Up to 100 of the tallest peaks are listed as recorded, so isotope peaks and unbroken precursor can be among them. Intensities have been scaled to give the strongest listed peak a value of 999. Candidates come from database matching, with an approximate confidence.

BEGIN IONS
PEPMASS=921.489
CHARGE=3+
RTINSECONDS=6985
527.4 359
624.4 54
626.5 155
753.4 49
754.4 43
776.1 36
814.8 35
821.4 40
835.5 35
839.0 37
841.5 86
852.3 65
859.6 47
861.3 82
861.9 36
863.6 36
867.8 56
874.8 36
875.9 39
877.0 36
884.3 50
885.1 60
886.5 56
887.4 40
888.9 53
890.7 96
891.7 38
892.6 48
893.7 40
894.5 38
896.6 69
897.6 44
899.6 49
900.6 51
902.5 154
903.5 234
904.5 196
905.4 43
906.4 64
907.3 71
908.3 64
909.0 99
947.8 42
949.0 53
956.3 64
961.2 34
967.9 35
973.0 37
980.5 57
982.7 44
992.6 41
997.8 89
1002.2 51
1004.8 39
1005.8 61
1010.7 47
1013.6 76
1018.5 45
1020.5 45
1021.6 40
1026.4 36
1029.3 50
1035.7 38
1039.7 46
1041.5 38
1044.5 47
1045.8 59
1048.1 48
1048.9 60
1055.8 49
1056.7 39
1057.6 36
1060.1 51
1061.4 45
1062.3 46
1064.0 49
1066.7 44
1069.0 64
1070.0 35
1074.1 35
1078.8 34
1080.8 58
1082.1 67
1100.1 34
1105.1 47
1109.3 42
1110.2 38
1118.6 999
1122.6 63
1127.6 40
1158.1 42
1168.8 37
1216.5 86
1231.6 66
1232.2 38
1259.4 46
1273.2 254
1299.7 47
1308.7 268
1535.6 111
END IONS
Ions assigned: 527.4 y5 | 626.5 y6 +V | 841.5 y8 +SQ | 624.4 b6 | 753.4 b7 +E | 1535.6 b15 | 861.3 b16^2 +W | 1118.6 b21^2 | 1216.5 b23^2 +PV | 1273.2 b24^2 +L | 1308.7 b25^2 +A | 909.0 b17-H2O^2
Sequence: TAQPLLEGDGGGYYIWLSSQVPVLAK
Confidence: 90%
Formula: C128H196N30O38
Taxon: Pisum sativum
Neutral mass: 2761.445 Da
Order not fixed by the main ion series: T1-L6, G8-I15, L17-S18, S19-Q20, P22-V23

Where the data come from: Sample: Lathyrus oleraceus. Sample details: strain: k-3358 (low responsive); material: root; treatment: non-inoculated control; time: 4 weeks growth; medium: non-sterile soil. The proteins had been digested by trypsin. Spectra were acquired by CID fragmentation; the instrument was LTQ Orbitrap. Fragment tolerance: 0.5 m/z.